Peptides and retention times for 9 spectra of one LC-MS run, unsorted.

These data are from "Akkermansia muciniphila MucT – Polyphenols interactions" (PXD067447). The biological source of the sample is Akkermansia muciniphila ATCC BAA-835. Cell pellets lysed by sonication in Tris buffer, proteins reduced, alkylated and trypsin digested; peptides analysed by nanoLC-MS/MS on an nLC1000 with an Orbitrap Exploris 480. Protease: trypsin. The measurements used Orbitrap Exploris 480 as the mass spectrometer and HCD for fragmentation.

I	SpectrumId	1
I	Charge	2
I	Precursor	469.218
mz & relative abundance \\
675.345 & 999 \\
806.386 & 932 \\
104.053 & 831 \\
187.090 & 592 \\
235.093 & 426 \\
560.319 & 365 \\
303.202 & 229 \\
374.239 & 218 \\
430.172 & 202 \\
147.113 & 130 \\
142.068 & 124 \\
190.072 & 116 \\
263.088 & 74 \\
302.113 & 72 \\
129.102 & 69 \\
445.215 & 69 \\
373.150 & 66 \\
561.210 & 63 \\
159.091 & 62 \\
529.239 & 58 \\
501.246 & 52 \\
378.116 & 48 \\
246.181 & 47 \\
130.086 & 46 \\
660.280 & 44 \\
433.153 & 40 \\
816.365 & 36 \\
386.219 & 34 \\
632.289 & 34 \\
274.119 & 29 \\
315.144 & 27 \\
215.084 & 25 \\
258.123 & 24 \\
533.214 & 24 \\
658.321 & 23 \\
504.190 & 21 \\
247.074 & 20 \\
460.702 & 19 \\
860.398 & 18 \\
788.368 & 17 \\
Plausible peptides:
#1 MMDWAGVK	99%
Peak identities: imm. M = 104.053, y1-H2O = 129.102, y1-NH3 = 130.086, y1 = 147.113, imm. W = 159.091, a2 = 235.093, y2 = 246.181, internal MD = 247.074, internal WA = 258.123, b2 = 263.088, internal DW-CO = 274.119, internal DW = 302.113, y3 = 303.202, internal WAG = 315.144, internal DWA = 373.150, y4 = 374.239, b3 = 378.116, internal DWAG = 430.172, internal MDW = 433.153, p-NH3++ = 460.702, internal MDWA = 504.190, y5 = 560.319, y6-NH3 = 658.321, y6 = 675.345, y7-H2O = 788.368, y7 = 806.386
tR = 26.7 min

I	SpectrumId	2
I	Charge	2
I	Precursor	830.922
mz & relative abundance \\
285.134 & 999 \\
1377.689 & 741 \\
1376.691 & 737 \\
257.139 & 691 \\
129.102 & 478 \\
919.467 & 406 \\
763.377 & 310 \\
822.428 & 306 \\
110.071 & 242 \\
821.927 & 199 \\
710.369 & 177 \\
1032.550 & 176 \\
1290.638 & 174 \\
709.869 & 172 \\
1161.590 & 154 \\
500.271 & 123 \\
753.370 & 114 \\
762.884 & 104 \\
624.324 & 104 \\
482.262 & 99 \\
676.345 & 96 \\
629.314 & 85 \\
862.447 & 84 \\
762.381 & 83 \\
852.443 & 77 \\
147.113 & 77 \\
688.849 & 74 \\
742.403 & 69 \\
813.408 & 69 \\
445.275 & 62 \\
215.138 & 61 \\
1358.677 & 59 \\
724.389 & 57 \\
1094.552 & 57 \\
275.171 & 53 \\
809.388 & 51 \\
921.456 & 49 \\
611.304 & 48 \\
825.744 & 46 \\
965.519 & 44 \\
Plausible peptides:
#1 HFPNAELVETSSTTK	90%
Peak identities: imm. H = 110.071, y1-H2O = 129.102, y1 = 147.113, a2 = 257.139, b2 = 285.134, y6 = 624.324, y13++ = 688.849, y7 = 753.370, y14++ = 762.381, y14++ isotope = 762.884, b7 = 809.388, y8 = 852.443, y9 = 965.519, y10 = 1094.552, y13-H2O = 1358.677, y13 = 1376.691, y13 isotope = 1377.689
tR = 20.5 min

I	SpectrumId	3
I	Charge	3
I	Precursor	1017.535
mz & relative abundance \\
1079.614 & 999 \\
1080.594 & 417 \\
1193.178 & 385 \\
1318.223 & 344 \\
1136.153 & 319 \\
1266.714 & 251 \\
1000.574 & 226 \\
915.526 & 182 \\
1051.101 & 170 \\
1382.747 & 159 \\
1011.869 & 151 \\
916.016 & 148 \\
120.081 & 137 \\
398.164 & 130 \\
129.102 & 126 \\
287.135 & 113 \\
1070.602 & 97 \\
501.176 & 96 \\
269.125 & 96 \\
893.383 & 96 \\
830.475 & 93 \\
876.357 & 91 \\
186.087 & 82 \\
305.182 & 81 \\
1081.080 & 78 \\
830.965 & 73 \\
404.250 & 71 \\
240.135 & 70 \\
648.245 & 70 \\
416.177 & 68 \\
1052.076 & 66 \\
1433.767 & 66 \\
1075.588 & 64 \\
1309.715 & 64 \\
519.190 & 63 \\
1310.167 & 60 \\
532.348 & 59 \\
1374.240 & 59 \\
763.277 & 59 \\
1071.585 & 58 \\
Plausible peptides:
#1 GGATECFNLGTGLGLSVREILETAEKVTGK	99%
Peak identities: imm. F = 120.081, y1-H2O = 129.102, b3 = 186.087, b4-H2O = 269.125, b4 = 287.135, y3 = 305.182, b5-H2O = 398.164, y4 = 404.250, b5 = 416.177, b6-H2O = 501.176, b6 = 519.190, y5 = 532.348, b7-H2O = 648.245, b8-NH3 = 763.277, y15++ = 830.475, b9-NH3 = 876.357, b9 = 893.383, y17++ = 915.526, y19++ = 1000.574, p-NH3+++ = 1011.869, y20++ = 1051.101, y21-H2O++ = 1070.602, y10 = 1075.588, y21++ = 1079.614, y22++ = 1136.153, y23++ = 1193.178, y24++ = 1266.714, y25-NH3++ = 1309.715, y25++ = 1318.223, y26-NH3++ = 1374.240, y26++ = 1382.747
tR = 55.9 min

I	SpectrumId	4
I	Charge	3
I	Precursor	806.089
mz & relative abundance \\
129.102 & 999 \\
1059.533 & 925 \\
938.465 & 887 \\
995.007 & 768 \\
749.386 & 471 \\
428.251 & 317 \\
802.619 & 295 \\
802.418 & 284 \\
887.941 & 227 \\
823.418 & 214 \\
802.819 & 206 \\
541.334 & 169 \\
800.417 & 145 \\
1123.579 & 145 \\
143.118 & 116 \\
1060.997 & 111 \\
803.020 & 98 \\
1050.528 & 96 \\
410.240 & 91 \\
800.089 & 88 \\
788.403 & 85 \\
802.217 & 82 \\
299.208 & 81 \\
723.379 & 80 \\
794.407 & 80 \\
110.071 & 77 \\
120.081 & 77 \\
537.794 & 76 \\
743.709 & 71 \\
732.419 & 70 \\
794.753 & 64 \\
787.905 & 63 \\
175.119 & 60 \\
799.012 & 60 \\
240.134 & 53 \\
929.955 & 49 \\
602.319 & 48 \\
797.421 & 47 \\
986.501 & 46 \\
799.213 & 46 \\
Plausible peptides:
#1 GLKEITEAELEEARDKVSWGR	99%
Peak identities: a2 = 143.118, y1 = 175.119, b3 = 299.208, b4-H2O = 410.240, b4 = 428.251, y9++ = 537.794, b5 = 541.334, y10++ = 602.319, y12++ = 723.379, y6 = 732.419, y19+++ = 749.386, y13++ = 787.905, y13++ isotope = 788.403, p-H2O+++ = 800.089, p-NH3+++ = 800.417, y14++ = 823.418, y15++ = 887.941, y16-NH3++ = 929.955, y16++ = 938.465, y17++ = 995.007, y18-H2O++ = 1050.528, y18++ = 1059.533, y19++ = 1123.579
tR = 33.8 min

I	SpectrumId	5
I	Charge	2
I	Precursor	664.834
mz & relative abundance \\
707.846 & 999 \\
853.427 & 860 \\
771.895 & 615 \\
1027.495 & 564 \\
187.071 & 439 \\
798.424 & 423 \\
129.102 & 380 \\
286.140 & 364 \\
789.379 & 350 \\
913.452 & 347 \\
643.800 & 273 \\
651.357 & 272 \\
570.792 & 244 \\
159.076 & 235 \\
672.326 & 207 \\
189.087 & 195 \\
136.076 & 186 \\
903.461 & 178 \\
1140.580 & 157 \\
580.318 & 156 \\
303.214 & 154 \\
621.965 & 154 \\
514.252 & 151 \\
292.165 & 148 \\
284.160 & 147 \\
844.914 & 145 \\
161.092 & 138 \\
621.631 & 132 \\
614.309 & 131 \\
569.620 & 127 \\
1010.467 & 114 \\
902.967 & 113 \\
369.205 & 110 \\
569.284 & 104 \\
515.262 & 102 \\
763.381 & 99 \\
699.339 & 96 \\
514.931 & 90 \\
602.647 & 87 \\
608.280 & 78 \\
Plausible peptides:
#1 TSLNDFANYRK	99%
Peak identities: y1-H2O = 129.102, imm. Y = 136.076, a2 = 161.092, b2 = 189.087, b3-H2O = 284.160, y2 = 303.214, y8++ = 514.252, y9++ = 570.792, y4 = 580.318, y10++ = 614.309, y5 = 651.357, y6 = 798.424, y7 = 913.452, y8-NH3 = 1010.467, y8 = 1027.495, y9 = 1140.580
tR = 21.3 min

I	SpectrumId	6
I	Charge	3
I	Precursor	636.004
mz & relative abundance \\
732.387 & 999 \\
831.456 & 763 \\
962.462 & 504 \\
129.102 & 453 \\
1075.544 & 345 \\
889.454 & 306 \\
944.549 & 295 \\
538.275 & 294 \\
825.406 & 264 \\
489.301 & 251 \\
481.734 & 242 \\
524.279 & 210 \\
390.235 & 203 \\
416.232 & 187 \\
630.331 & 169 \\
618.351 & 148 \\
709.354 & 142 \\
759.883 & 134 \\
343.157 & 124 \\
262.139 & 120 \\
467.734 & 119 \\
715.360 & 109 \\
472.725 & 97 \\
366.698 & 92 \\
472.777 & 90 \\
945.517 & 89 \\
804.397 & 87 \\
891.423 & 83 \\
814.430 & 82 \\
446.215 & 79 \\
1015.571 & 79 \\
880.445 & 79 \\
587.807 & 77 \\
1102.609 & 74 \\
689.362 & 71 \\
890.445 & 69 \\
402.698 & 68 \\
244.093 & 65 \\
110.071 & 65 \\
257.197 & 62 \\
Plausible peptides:
#1 KKMTAEDSALVNEVKDK	99%
Peak identities: b2++ = 129.102, internal NE = 244.093, b2 = 257.197, y2 = 262.139, y6++ = 366.698, y3 = 390.235, b7++ = 402.698, y7++ = 416.232, b8++ = 446.215, b9-H2O++ = 472.725, y8++ = 472.777, b9++ = 481.734, y4 = 489.301, b10++ = 538.275, b11++ = 587.807, y5 = 618.351, p-NH3+++ = 630.331, b6 = 689.362, b13++ = 709.354, y6-NH3 = 715.360, y6 = 732.387, y14++ = 759.883, b7 = 804.397, y7-NH3 = 814.430, y15++ = 825.406, y7 = 831.456, b16++ = 880.445, y16++ = 889.454, b8 = 891.423, y8 = 944.549, b9 = 962.462, y9 = 1015.571, b10 = 1075.544, y10 = 1102.609
tR = 14.9 min

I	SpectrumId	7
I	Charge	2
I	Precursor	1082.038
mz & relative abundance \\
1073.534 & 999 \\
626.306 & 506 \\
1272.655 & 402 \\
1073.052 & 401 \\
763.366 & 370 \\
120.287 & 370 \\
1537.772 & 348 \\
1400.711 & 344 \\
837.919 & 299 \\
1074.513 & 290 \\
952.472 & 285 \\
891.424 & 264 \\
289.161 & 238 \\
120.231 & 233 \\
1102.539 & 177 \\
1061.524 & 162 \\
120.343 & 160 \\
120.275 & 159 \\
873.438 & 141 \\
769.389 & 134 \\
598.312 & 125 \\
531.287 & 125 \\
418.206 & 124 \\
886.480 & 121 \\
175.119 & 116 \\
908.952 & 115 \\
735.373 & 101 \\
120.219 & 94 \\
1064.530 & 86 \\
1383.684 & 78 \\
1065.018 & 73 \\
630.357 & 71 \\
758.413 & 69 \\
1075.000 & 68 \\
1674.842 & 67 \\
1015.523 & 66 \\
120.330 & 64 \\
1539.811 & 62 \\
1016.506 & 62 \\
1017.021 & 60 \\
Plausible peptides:
#1 MKSAAHHQGLSEQQVLENR	99%
Peak identities: y1 = 175.119, y2 = 289.161, b4 = 418.206, y4 = 531.287, a6 = 598.312, b6 = 626.306, y5 = 630.357, a7 = 735.373, y6 = 758.413, b7 = 763.366, y13++ = 769.389, y14++ = 837.919, b16++ = 873.438, y7 = 886.480, b8 = 891.424, y16++ = 908.952, y17++ = 952.472, y8 = 1015.523, y18++ = 1016.506, b10 = 1061.524, p-NH3++ = 1073.534, y9 = 1102.539, y11 = 1272.655, y12-NH3 = 1383.684, y12 = 1400.711, y13 = 1537.772, y14 = 1674.842
tR = 12.0 min

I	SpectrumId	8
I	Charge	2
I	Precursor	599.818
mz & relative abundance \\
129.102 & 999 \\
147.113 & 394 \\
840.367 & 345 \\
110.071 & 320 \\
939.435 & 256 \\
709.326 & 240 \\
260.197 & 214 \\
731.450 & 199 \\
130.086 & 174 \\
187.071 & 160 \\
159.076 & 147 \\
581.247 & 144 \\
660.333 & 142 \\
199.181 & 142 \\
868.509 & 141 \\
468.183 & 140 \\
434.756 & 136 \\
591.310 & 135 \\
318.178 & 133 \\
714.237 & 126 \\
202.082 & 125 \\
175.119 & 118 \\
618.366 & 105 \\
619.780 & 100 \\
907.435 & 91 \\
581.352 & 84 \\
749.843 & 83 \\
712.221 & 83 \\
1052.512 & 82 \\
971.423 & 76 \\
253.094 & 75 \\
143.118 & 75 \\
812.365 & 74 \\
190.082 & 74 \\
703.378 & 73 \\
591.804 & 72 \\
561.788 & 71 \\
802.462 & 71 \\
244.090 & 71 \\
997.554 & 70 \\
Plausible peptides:
#1 SNEHLQMVLK	99%
Peak identities: imm. H = 110.071, y1-H2O = 129.102, y1-NH3 = 130.086, y1 = 147.113, b2 = 202.082, y2 = 260.197, y7++ = 434.756, b4 = 468.183, y5 = 618.366, b6 = 709.326, y6 = 731.450, b7 = 840.367, y7 = 868.509, b8 = 939.435, y8 = 997.554, b9 = 1052.512
tR = 18.4 min

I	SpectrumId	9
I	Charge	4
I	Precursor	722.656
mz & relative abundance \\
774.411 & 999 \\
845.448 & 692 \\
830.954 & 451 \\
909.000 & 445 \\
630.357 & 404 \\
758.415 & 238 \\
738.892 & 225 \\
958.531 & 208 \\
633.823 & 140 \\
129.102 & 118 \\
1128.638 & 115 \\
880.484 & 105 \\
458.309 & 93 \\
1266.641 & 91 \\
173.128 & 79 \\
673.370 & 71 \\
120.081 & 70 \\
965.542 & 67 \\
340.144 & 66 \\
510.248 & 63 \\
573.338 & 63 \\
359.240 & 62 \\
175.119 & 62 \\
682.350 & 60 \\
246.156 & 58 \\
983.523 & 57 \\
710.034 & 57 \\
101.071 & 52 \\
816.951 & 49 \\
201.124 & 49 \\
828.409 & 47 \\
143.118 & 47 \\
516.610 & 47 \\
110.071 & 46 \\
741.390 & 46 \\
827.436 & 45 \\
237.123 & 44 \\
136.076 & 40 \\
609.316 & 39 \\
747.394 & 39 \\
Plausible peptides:
#1 MAHGIVARFPGEPLAIVGLLSQGDVIAR	99%
Peak identities: imm. Q = 101.071, imm. H = 110.071, imm. F = 120.081, internal LS-CO = 173.128, y1 = 175.119, internal LS = 201.124, y2 = 246.156, b3 = 340.144, y3 = 359.240, y4 = 458.309, b5 = 510.248, b15+++ = 516.610, y5 = 573.338, b6 = 609.316, y6 = 630.357, b12++ = 633.823, b13++ = 682.350, b14++ = 738.892, y7-NH3 = 741.390, y7 = 758.415, b15++ = 774.411, y8-H2O = 827.436, b16++ = 830.954, y8 = 845.448, b17++ = 880.484, b18++ = 909.000, y9 = 958.531, b19++ = 965.542, b9 = 983.523, y11 = 1128.638, b12 = 1266.641
tR = 47.0 min